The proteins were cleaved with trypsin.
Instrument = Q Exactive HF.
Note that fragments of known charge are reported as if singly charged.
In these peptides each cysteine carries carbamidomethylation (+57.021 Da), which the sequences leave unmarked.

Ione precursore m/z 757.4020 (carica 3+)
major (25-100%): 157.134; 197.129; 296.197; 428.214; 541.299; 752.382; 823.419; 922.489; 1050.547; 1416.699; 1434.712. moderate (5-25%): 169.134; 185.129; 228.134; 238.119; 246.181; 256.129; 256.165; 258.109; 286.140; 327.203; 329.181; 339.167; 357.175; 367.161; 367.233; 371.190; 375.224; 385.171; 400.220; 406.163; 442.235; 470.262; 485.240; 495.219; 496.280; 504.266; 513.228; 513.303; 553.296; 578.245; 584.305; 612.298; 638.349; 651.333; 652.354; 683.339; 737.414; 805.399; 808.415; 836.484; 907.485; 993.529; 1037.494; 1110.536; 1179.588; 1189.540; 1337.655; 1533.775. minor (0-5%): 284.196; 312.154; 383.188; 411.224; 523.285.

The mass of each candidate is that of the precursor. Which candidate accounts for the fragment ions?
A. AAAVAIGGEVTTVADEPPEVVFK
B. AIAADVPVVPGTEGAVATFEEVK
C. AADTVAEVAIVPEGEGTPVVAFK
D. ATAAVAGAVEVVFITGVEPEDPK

Option B: AIAADVPVVPGTEGAVATFEEVK. Matched b and y ions: 1 for A, 21 for B, 1 for C and 0 for D.

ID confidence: 99%
Fragment assignments: 157.134 a2, 169.134 int. VP-CO, 185.129 b2, 197.129 int. VP, 228.134 int. GAV, 238.119 int. PGT-H2O, 246.181 y2, 256.129 int. PGT, 256.165 b3, 258.109 int. AAD, 286.140 int. ADV, 296.197 int. VPV, 312.154 int. DVP, 327.203 b4, 357.175 int. AADV, 371.190 int. IAAD, 375.224 y3, 385.171 int. PGTE, 406.163 int. FEE, 411.224 int. DVPV, 442.235 b5, 504.266 y4, 513.228 int. PGTEGA, 513.303 a6, 523.285 b6-H2O, 541.299 b6, 638.349 b7, 651.333 y5, 737.414 b8, 752.382 y6, 805.399 y7-H2O, 808.415 y16-NH3++, 823.419 y7, 836.484 b9, 922.489 y8, 993.529 y9, 1050.547 y10, 1179.588 y11, 1337.655 y13, 1416.699 y14-H2O, 1434.712 y14, 1533.775 y15